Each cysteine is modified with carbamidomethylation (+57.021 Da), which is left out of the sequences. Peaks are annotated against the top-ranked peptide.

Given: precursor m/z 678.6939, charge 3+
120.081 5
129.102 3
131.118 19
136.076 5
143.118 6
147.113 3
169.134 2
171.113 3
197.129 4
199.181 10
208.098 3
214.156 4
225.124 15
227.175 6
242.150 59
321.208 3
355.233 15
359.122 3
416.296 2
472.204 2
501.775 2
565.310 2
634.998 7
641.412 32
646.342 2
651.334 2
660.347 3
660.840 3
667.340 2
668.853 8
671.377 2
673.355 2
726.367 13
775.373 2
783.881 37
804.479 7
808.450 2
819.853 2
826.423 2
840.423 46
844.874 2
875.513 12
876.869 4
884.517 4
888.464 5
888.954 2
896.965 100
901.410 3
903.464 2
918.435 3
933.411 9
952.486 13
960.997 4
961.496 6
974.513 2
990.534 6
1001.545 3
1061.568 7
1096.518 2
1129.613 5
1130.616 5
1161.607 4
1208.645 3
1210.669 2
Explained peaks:
y1 +K	147.113
y3 +RI	416.296
y5 +PQ	641.412
y5 2+	321.208
y6 +Y	804.479
y7 +A	875.513
y8 +D	990.534
y9 +A	1061.568
y10 +F	1208.645
y11 2+ +Q	668.853
y12 2+ +D	726.367
y13 2+ +D	783.881
y14 2+ +I	840.423
y15 2+ +L	896.965
y16 2+ +Q	960.997
b2 +LQ	242.150
b3 +L	355.233
b7	826.423
y1-H2O	129.102
y11-NH3 2+	660.347
y13-NH3 2+	775.373
y15-NH3 2+	888.464
y16-NH3 2+	952.486
b2-NH3	225.124
a2	214.156
internal LI-CO	199.181
internal LI	227.175
internal DDQ	359.122
internal IDDQ	472.204
Imm-F	120.081
Imm-Y	136.076
y16 2+ isotope	961.496
Possible identities:
#1 LQLIDDQFADAYPQRIK 0.99
Elemental formula: C92H144N24O28
Calculated monoisotopic mass: 2033.0582 Da
Precursor mass error: +0.8 ppm
Matched intensity: 79%
Cleavages seen: 14 of 16

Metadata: Recorded for this sample: run type: standard. The spectra were recorded with HCD fragmentation. Source: synthetic peptides.